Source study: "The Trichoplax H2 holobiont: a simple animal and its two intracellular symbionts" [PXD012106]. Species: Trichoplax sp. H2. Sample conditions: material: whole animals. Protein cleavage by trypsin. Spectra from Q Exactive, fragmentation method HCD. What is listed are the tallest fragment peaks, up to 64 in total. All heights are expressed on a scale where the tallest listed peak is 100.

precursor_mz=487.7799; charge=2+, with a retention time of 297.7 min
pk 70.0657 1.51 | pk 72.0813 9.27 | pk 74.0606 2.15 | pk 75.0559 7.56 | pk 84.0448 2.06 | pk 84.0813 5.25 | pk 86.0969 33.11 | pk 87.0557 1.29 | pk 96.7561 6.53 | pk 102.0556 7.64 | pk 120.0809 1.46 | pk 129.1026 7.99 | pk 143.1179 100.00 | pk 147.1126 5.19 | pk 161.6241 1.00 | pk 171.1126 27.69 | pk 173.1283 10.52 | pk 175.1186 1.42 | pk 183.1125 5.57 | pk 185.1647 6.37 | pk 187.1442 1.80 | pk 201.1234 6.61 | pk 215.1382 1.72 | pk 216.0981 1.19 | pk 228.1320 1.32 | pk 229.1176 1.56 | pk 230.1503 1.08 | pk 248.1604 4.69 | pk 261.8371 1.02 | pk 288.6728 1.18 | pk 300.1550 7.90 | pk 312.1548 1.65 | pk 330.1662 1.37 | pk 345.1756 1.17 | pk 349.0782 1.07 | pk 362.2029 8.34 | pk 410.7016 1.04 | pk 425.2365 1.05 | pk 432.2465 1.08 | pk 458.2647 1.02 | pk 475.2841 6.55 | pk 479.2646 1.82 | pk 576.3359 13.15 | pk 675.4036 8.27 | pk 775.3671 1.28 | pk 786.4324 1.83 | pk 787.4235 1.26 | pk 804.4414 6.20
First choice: GIEVTLNTK (very high)
Mass error: +0.9 ppm
Intensity explained: 90%
Protein: D-3-phosphoglycerate dehydrogenase (TRIADDRAFT_37449, B3RTC6)
Protein positions: 25-33
Peak labels:
pk 70.0657 1.51 = ? | pk 72.0813 9.27 = imm. V | pk 74.0606 2.15 = imm. T | pk 75.0559 7.56 = ? | pk 84.0448 2.06 = imm. E-H2O | pk 84.0813 5.25 = imm. K-NH3 | pk 86.0969 33.11 = imm. L/I | pk 87.0557 1.29 = imm. N | pk 96.7561 6.53 = ? | pk 102.0556 7.64 = imm. E | pk 120.0809 1.46 = ? | pk 129.1026 7.99 = y1-H2O+ | pk 143.1179 100.00 = a2+ | pk 147.1126 5.19 = y1+ | pk 161.6241 1.00 = ? | pk 171.1126 27.69 = b2+ | pk 173.1283 10.52 = int(VT-CO) | pk 175.1186 1.42 = ? | pk 183.1125 5.57 = int(VT-H2O) | pk 185.1647 6.37 = ? | pk 187.1442 1.80 = int(TL-CO) | pk 201.1234 6.61 = int(VT) | pk 215.1382 1.72 = int(TL) | pk 216.0981 1.19 = int(NT) | pk 228.1320 1.32 = int(LN) | pk 229.1176 1.56 = int(EV) | pk 230.1503 1.08 = y2-H2O+ | pk 248.1604 4.69 = y2+ | pk 261.8371 1.02 = ? | pk 288.6728 1.18 = y5++ | pk 300.1550 7.90 = b3+ | pk 312.1548 1.65 = int(EVT-H2O) | pk 330.1662 1.37 = int(EVT) | pk 345.1756 1.17 = y3-NH3+ | pk 349.0782 1.07 = ? | pk 362.2029 8.34 = y3+ | pk 410.7016 1.04 = ? | pk 425.2365 1.05 = ? | pk 432.2465 1.08 = ? | pk 458.2647 1.02 = y4-NH3+ | pk 475.2841 6.55 = y4+ | pk 479.2646 1.82 = parent-NH3++ | pk 576.3359 13.15 = y5+ | pk 675.4036 8.27 = y6+ | pk 775.3671 1.28 = ? | pk 786.4324 1.83 = y7-H2O+ | pk 787.4235 1.26 = y7-NH3+ | pk 804.4414 6.20 = y7+